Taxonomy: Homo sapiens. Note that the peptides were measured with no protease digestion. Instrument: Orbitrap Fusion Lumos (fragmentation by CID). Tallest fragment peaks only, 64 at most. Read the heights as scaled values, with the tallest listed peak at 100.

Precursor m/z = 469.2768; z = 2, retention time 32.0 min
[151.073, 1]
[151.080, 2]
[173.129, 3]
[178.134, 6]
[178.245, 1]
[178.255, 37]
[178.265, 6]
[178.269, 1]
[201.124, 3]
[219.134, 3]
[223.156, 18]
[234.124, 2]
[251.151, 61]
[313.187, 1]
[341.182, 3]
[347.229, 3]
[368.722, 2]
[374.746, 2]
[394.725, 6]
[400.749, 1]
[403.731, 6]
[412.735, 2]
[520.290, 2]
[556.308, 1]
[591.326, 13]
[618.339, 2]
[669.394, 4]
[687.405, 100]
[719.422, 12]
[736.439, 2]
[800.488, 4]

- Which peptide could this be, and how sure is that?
  HLPSGVKSL
Assignment confidence: 99%

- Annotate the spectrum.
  {"y7": 687.405, "b2": 251.151, "a2": 223.156, "b6": 591.326, "b7": 719.422, "b8-H2O++": 394.725, "b8++": 403.731, "y7-H2O": 669.394, "y8": 800.488, "y2": 219.134, "PSGV internal": 341.182, "y3": 347.229, "y2-H2O": 201.124, "y8++": 400.749, "PSGVKS internal": 556.308}

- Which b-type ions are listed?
  b2, b6, b7 and b8.

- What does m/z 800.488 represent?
  The identity of the m/z 800.488 peak is y8: the last 8 residues (LPSGVKSL), charge 1+.

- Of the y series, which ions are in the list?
  y2, y3, y7 and y8.